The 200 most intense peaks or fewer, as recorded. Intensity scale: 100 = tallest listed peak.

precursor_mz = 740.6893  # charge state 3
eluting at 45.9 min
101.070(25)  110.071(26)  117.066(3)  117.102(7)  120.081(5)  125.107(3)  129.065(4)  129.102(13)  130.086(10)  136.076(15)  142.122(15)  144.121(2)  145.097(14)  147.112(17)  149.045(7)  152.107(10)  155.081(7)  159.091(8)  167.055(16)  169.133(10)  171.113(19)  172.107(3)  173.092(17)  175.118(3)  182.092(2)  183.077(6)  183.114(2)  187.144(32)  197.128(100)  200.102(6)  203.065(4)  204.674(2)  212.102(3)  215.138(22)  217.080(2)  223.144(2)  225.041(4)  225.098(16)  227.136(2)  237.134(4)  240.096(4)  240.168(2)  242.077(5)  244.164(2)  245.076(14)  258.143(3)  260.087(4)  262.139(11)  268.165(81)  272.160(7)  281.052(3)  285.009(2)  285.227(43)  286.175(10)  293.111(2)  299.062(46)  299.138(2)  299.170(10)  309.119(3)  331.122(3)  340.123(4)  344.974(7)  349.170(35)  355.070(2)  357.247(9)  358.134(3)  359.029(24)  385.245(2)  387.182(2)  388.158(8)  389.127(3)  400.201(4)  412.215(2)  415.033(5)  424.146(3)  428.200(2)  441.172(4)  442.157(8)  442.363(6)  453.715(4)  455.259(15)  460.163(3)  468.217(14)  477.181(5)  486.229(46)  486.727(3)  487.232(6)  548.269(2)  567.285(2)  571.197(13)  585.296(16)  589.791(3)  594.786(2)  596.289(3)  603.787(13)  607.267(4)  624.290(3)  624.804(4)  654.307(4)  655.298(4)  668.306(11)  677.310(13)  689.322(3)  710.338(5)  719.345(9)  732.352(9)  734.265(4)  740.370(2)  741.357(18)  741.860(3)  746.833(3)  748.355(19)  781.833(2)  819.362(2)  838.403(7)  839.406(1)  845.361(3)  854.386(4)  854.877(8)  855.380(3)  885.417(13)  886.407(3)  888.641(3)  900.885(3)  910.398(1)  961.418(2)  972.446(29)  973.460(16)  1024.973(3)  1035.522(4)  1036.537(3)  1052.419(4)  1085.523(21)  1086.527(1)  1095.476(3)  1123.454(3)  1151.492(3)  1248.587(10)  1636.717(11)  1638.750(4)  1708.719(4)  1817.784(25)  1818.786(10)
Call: LTAVQAGSDEYISHYVHSDK
Conf.: near certain
Not ruled out: none found
PTMs: none | Calculated mass: 2219.0495 Da | Protein: Elongation factor Ts (tsf, A0AA87TEG1) | Residues: 131-150 | Precursor neutral mass: 2219.046 Da | Residues whose order the peaks leave open: L1-T2, G7-S8, I12-S13
Fragment annotation: 101.070 Q immonium, 110.071 H immonium, 129.065 int(AG), 129.102 y1-18, 130.086 y1-17, 136.076 Y immonium, 145.097 int(TA-28), 147.112 y1, 155.081 int(TA-18), 171.113 int(AV), 172.107 int(QA-28), 173.092 int(TA), 187.144 a2, 197.128 b2-18, 200.102 int(QA), 203.065 int(SD), 215.138 b2, 217.080 int(DE-28), 225.098 int(SH), 237.134 int(VH), 242.077 int(GSD-18), 245.076 int(DE), 260.087 int(GSD), 262.139 y2, 268.165 b3-18, 272.160 int(TAV), 286.175 b3, 293.111 int(EY), 299.170 int(AVQ), 331.122 int(AGSD), 340.123 int(HSD), 349.170 y3, 357.247 a4, 385.245 b4, 388.158 int(SHY), 389.127 int(GSDE), 468.217 y4-18, 486.229 y4, 487.232 y4+i, 567.285 y5-18, 585.296 y5, 624.804 y10^2, 689.322 y11^2, 746.833 y12^2, 748.355 y6, 781.833 y13-17^2, 854.386 y15^2, 885.417 y7, 972.446 b10, 1085.523 y9, 1086.527 y9+i, 1636.717 y14, 1817.784 y16-18, 1818.786 y16-18+i

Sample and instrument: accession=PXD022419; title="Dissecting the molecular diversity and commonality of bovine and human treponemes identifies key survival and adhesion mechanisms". Conditions of this sample: material: cell pellet. The digesting enzyme was trypsin. These spectra were measured on Q Exactive.